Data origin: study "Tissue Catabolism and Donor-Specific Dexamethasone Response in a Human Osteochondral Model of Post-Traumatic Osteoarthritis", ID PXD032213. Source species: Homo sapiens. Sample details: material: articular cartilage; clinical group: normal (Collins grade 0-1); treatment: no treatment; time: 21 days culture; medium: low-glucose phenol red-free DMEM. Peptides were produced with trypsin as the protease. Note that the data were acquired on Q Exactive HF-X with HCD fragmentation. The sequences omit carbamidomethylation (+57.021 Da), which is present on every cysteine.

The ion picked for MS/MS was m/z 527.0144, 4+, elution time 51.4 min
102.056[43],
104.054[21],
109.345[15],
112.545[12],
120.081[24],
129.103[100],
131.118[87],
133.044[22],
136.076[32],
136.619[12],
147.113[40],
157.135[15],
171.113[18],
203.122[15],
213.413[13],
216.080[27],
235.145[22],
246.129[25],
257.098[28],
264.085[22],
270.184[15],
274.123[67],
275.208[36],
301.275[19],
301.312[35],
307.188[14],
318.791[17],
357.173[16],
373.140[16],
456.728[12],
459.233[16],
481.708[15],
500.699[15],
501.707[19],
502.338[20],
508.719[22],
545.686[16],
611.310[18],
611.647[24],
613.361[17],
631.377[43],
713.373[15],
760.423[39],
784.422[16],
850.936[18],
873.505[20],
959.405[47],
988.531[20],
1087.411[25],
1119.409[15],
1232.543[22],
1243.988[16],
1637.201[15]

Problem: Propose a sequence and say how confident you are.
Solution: LCMVRPCEADLEENIKK
Certainty: very high

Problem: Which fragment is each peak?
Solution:
102.06,immonium E
104.05,immonium M
129.10,y1-H2O
133.04,immonium C(cam)
147.11,y1
246.13,a2
274.12,b2
275.21,y2
307.19,y5-H2O 2+
373.14,int(EEN)
502.34,y4
611.31,y15 3+
611.65,y15 3+ isotope
613.36,y5-H2O
631.38,y5
760.42,y6
850.94,y14 2+
873.51,y7
988.53,y8
1232.54,b10

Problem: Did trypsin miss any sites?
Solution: Missed after K16; count 1.

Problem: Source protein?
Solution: CCN family member 2 (CCN2, P29279), residues 236 to 252.

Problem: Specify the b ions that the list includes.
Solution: b2 and b10.

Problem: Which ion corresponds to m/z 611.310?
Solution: Peak m/z 611.310 -> y15 3+: the last 15 residues (MVRPCEADLEENIKK), charge 3+.